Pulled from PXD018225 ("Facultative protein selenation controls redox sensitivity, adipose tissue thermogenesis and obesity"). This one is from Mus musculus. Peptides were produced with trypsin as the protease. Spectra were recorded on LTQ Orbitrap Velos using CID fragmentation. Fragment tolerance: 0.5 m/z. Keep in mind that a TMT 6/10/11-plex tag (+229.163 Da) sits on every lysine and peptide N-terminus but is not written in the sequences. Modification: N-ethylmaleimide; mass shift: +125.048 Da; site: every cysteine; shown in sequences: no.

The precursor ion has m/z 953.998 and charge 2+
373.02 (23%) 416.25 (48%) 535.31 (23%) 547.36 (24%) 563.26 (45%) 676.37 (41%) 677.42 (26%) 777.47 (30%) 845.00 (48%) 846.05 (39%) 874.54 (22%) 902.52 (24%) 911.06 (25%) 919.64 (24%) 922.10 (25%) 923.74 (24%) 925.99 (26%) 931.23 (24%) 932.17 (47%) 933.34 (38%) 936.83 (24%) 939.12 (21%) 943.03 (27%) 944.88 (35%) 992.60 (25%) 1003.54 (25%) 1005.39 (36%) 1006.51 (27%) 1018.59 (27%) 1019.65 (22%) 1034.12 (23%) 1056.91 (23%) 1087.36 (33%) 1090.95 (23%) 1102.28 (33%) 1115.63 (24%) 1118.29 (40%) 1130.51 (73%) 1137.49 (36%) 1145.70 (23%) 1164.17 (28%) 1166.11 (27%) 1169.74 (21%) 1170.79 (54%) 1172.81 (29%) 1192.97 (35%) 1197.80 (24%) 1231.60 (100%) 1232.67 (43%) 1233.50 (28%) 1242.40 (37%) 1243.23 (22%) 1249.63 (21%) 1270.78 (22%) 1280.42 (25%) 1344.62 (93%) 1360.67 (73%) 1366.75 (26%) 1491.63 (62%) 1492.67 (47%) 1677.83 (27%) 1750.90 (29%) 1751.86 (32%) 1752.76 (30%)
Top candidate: WFLTCINQPQFR
P(correct): 99%
Modified residues: only the fixed ones
Formula: C87[13C]4H132N21[15N]O21S
Monoisotopic mass: 1905.9763 Da
Backbone bonds with an ion: 6 of 11
Residues whose order the peaks leave open: I6-Q8, P9-R12
Ions assigned: b_1 = 416.25 | a_2 = 535.31 | y_4 = 547.36 | b_2 = 563.26 | b_3 = 676.37 | b_4 = 777.47 | y_7 = 902.52 | precursor-H2O++ = 944.88 | b_5 = 1005.39 | b_5 13C = 1006.51 | y_8 = 1130.51 | y_9 = 1231.60 | y_10 = 1344.62 | b_8 = 1360.67 | y_11 = 1491.63 | y_11 13C = 1492.67